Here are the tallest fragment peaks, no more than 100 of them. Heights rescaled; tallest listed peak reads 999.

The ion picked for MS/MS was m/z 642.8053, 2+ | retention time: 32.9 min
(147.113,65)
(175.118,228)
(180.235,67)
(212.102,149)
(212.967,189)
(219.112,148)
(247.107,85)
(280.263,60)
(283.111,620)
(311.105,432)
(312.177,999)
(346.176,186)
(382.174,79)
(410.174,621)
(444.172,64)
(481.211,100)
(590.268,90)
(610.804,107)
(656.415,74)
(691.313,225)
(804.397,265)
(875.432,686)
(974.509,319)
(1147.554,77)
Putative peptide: M[Oxidation]YVALTYDHR
Assignment confidence: 99%
PTMs: oxidation on M1
Precursor error: -0.6 ppm
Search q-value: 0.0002
Protein match: Dihydrolipoyllysine-residue succinyltransferase component of 2-oxoglutarate dehydrogenase complex, mitochondrial (DLST, P11179)
Position in protein: 418-427
Taxon: Bos taurus
Residues whose order the peaks leave open: M1-Y2, Y7-D8
Peak annotations: y1 175.118; b2-CH4SO 247.107; a2 283.111; b2 311.105; y2 312.177; b3-CH4SO 346.176; a3 382.174; b3 410.174; b4 481.211; y4 590.268; prec-CH4SO^2+ 610.804; y5 691.313; y6 804.397; y7 875.432; y8 974.509

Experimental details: The sample is from Bos taurus. Experimental condition: strain: German Holstein; material: kidney cortex and medulla; medium: total mixed ration, 15% crude protein. For digestion, trypsin was used. The data come from Q Exactive HF.